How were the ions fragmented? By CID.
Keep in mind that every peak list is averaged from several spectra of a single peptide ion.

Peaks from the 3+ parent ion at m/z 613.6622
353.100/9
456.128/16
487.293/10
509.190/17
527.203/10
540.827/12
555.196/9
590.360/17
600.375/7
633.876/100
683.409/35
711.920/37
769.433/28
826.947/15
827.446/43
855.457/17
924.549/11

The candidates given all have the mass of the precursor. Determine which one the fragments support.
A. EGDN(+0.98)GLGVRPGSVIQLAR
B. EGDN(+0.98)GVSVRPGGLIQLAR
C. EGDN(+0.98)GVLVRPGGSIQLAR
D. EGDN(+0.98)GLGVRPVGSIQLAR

Best fit: B
The matched b and y ions number 7 for A, 11 for B, 8 for C and 7 for D.

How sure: 0.99
Peak identities: 456.13 b5-H2O; 487.29 y4; 540.83 y10++; 555.20 b6-H2O; 590.36 y11++; 600.38 y5; 633.88 y12++; 683.41 y13++; 711.92 y14++; 769.43 y15++; 826.95 y16++; 855.46 y17++; 924.55 y9